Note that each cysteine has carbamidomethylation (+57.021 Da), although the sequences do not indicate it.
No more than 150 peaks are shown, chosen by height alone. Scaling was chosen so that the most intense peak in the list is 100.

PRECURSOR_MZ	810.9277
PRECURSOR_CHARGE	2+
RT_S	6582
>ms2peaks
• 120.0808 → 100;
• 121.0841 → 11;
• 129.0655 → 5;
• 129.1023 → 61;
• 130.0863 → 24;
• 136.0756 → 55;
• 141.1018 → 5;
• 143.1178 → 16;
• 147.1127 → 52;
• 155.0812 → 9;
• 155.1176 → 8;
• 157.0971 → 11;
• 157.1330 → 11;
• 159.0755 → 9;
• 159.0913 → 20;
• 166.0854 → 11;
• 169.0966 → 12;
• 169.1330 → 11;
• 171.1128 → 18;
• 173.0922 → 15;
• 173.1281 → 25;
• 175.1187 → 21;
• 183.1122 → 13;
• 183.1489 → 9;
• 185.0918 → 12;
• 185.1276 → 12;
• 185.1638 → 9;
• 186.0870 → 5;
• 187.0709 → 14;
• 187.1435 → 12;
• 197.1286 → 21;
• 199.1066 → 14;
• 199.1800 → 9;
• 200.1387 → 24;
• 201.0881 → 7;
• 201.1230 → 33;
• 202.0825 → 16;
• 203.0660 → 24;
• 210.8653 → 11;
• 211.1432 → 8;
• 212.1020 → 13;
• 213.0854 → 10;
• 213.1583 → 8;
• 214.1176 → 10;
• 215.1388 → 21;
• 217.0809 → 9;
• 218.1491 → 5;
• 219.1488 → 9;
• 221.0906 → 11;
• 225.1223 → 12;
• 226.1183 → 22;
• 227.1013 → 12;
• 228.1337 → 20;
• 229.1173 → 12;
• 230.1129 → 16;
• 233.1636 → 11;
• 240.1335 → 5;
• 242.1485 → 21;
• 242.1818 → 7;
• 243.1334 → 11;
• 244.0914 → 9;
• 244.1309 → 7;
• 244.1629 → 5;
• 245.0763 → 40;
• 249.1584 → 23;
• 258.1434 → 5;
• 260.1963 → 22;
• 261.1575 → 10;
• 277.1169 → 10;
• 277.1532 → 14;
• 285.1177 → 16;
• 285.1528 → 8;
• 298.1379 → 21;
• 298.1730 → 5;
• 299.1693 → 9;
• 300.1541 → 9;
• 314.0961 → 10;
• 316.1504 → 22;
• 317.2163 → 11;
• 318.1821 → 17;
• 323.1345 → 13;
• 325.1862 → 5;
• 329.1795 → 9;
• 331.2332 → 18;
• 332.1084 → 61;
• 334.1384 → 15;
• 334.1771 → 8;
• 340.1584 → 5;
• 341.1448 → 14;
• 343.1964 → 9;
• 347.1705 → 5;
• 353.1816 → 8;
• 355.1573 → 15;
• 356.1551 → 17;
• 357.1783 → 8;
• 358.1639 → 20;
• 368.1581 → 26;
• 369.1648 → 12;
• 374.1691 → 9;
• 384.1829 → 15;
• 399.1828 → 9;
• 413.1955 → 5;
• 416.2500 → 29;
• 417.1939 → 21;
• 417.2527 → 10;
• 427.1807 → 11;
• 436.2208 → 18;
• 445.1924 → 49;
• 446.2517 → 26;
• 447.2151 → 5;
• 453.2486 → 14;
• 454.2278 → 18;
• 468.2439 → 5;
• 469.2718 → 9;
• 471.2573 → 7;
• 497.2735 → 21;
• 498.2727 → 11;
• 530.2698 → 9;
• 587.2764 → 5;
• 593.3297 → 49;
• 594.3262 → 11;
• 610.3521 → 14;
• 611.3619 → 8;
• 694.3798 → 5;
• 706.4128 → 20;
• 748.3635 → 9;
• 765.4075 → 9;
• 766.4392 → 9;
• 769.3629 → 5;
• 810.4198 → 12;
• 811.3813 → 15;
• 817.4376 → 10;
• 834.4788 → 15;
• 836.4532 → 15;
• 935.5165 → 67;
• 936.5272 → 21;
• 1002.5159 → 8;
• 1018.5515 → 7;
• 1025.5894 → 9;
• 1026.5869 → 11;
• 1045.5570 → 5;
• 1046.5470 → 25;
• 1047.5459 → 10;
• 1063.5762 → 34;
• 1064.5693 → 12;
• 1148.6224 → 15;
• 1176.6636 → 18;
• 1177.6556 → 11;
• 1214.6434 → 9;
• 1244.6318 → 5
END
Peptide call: ISDEIQTQIFDALK
Reliability: 99%
PTMs: none
Precursor error: +0.1 ppm
Intensity explained: 36%
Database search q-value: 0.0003
Measured neutral mass: 1619.841 Da
Ion assignments: 147.1127 y1, 260.1963 y2, 331.2332 y3, 593.3297 y5, 706.4128 y6, 834.4788 y7, 935.5165 y8, 1063.5762 y9, 1176.6636 y10, 201.1230 b2, 316.1504 b3, 445.1924 b4, 129.1023 y1-H2O, 130.0863 y1-NH3, 817.4376 y7-NH3, 1045.5570 y9-H2O, 1046.5470 y9-NH3, 183.1122 b2-H2O, 298.1379 b3-H2O, 427.1807 b4-H2O, 173.1281 a2, 300.1541 DAL internal, 314.0961 SDE-H2O internal, 325.1862 IQT-H2O internal, 332.1084 SDE internal, 334.1384 FDA internal, 343.1964 IQT internal, 471.2573 IQTQ internal, 120.0808 immonium F, 121.0841 immonium F+i, 936.5272 y8+i, 1047.5459 y9-NH3+i

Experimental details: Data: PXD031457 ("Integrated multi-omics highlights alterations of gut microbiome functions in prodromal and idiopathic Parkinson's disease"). The sample: organism: human gut metagenome; material: feces. Digestion protease: trypsin. Instrument for these spectra: Q Exactive HF.